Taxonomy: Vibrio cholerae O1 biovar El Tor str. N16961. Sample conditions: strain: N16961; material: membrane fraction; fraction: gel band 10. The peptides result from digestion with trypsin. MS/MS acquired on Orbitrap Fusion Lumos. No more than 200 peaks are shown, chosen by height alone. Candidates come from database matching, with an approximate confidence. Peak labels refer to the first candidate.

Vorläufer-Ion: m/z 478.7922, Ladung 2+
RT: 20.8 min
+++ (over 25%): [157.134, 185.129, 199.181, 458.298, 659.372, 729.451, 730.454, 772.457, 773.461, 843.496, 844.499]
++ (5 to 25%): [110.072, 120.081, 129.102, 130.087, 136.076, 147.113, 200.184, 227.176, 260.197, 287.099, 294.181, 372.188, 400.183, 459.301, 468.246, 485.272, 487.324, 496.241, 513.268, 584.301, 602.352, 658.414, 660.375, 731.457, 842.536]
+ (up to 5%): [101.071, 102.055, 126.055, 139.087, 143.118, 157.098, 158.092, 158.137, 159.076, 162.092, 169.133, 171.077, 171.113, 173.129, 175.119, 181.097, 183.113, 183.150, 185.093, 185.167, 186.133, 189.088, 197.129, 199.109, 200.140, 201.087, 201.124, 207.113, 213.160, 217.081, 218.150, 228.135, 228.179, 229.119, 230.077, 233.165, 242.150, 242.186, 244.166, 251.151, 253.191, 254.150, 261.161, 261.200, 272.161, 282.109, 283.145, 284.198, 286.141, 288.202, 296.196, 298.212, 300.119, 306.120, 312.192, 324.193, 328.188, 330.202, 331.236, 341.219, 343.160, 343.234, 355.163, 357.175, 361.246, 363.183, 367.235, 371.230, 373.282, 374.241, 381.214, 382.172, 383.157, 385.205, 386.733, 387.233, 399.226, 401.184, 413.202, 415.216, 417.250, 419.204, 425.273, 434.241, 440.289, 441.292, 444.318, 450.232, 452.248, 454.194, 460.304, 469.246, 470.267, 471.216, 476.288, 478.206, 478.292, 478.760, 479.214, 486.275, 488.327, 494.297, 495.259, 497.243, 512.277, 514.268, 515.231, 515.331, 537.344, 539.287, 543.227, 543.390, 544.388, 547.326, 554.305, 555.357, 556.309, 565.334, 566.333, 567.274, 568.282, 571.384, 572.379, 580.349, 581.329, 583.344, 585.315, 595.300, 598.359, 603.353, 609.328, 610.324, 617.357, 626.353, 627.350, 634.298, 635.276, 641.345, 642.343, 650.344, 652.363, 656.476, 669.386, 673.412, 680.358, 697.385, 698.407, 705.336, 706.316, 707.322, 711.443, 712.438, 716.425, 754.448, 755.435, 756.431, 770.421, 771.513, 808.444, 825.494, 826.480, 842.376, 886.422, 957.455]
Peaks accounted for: 772.457: y7, 659.372: y6, 843.496: y8, 157.134: a2, 185.129: b2, 773.461: y7 M+1, 844.499: y8 M+1, 660.375: y6 M+1, 400.183: int. IGDN, 487.324: y4, 260.197: y2, 147.113: y1, 129.102: y1-H2O, 602.352: y5, 584.301: b6, 287.099: int. GDN, 130.087: y1-NH3, 386.733: y7 2+, 373.282: y3, 567.274: b6-NH3, 158.137: a2 M+1, 186.133: b2 M+1, 171.113: int. IG, 488.327: y4 M+1, 228.135: int. NL, 452.248: b5-H2O, 697.385: b7, 298.212: b3, 341.219: int. NLL, 642.343: y6-NH3, 143.118: int. IG-CO, 755.435: y7-NH3, 343.160: int. DNL, 401.184: int. IGDN M+1, 680.358: b7-NH3, 754.448: y7-H2O, 200.140: int. NL-CO, 242.186: y2-H2O, 603.353: y5 M+1, 556.309: a6, 230.077: int. DN, 387.233: y7 2+ M+1, 286.141: int. IGD, 242.150: int. AIG, 261.200: y2 M+1, 244.166: y4 2+, 568.282: b6-NH3 M+1, 357.175: int. AIGD
Best hit: IAIGDNLLK
Assignment confidence: secure, 99%
Other possibilities: none
Share of listed intensity explained: 52%
Cleavages seen: 8 of 8
From protein: Phospholipid/glycerol acyltransferase domain-containing protein (VC_A0921, Q9KL28)
Position in protein: 140-148
Observed mass: 955.570 Da
Likely interfering peptide: ILASLPTIK/2 at m/z 478.31, with 227.176: b2, 361.246: y3, 458.298: y4, 571.384: y5, 658.414: y6, 729.451: y7, 842.536: y8